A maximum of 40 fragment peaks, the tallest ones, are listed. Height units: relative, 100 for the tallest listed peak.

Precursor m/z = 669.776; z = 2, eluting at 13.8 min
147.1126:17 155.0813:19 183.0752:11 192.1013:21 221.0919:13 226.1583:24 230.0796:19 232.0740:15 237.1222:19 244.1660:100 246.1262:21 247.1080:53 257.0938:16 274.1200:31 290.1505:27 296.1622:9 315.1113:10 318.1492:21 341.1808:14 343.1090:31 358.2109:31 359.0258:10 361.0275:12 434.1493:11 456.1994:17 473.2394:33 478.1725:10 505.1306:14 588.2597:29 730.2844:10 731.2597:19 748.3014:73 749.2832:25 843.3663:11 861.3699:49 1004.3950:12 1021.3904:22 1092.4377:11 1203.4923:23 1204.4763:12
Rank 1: YT(-h2o)AC(cam)LC(cam)DDNPK (confidence 0.85) or anything else (confidence 0.15)
Mods: dehydration on T2, carbamidomethylation on C4 and carbamidomethylation on C6; Formula: C55H83N15O20S2; Calculated monoisotopic mass: 1337.5380 Da; Matched intensity: 70%; From protein: Prolactin-inducible protein (PIP, P12273); Residues: 86-96; Protein's organism: Homo sapiens; Measured neutral mass: 1337.537 Da
What each peak is: 244.1660 y2 | 748.3014 y6 | 247.1080 b2 | 861.3699 y7 | 473.2394 y4 | 358.2109 y3 | 274.1200 int C(cam)L | 588.2597 y5 | 290.1505 a3 | 1021.3904 y8 | 318.1492 b3 | 246.1262 int C(cam)L-CO | 731.2597 y6-NH3 | 155.0813 int T(-h2o)A | 147.1126 y1 | 232.0740 int AC(cam) | 341.1808 y3-NH3 | 1004.3950 y8-NH3 | 434.1493 int C(cam)LC(cam) | 843.3663 y7-H2O | 1092.4377 y9 | 315.1113 int T(-h2o)AC(cam) | 478.1725 b4 | 730.2844 y6-H2O

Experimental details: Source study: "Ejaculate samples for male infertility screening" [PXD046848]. The sample analysed here came from Homo sapiens. Sample details: material: seminal plasma; clinical group: healthy normozoospermic fertile. The proteins underwent trypsin digestion. For these measurements the instrument was Q Exactive HF.